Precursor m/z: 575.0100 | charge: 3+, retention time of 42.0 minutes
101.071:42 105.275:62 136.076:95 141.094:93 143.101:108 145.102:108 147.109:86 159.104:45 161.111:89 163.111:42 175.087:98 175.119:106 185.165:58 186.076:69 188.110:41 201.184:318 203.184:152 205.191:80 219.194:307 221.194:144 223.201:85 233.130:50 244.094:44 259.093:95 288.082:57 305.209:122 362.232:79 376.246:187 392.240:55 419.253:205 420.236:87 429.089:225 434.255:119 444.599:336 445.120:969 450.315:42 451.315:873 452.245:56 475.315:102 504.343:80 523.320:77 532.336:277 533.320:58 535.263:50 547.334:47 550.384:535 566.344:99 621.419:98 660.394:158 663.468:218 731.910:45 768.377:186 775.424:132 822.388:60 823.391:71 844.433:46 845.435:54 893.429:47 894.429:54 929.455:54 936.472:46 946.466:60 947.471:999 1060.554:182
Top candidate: (itraq8)-GGIQDGDIIVK(itraq8)
Estimated probability: 99%
Alternative assignments: none in contention
Modifications: an iTRAQ 8-plex tag on the N-terminus and an iTRAQ 8-plex tag on K11
Precursor error: -3.2 ppm
Matched intensity: 42%
Bonds covered: 9 of 10
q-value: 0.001
Neutral mass: 1722.008 Da
Stretches of unproven order: G6-D7
Annotated peaks:
101.071 42 Q immonium
105.275 62 ?
136.076 95 ?
141.094 93 ?
143.101 108 ?
145.102 108 ?
147.109 86 ?
159.104 45 ?
161.111 89 ?
163.111 42 ?
175.087 98 ?
175.119 106 ?
185.165 58 ?
186.076 69 ?
188.110 41 ?
201.184 318 ?
203.184 152 ?
205.191 80 ?
219.194 307 ?
221.194 144 ?
223.201 85 ?
233.130 50 ?
244.094 44 internal-QD
259.093 95 ?
288.082 57 internal-DGD
305.209 122 intact tag
362.232 79 b1
376.246 187 ?
392.240 55 ?
419.253 205 b2
420.236 87 ?
429.089 225 ?
434.255 119 ?
444.599 336 ?
445.120 969 ?
450.315 42 ?
451.315 873 y1
452.245 56 ?
475.315 102 ?
504.343 80 a3
523.320 77 ?
532.336 277 b3
533.320 58 ?
535.263 50 ?
547.334 47 ?
550.384 535 y2
566.344 99 ?
621.419 98 ?
660.394 158 b4
663.468 218 y3
731.910 45 ?
768.377 186 ?
775.424 132 b5
822.388 60 ?
823.391 71 ?
844.433 46 ?
845.435 54 ?
893.429 47 ?
894.429 54 ?
929.455 54 b7-H2O
936.472 46 ?
946.466 60 ?
947.471 999 b7
1060.554 182 b8

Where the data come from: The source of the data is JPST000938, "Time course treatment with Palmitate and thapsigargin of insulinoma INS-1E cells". The sample material stems from Rattus rattus. Conditions of this sample: material: INS-1E insulinoma cells; strain: INS-1E. enzyme=trypsin. The fragmentation method was HCD, and the measurements were made on LTQ Orbitrap Velos.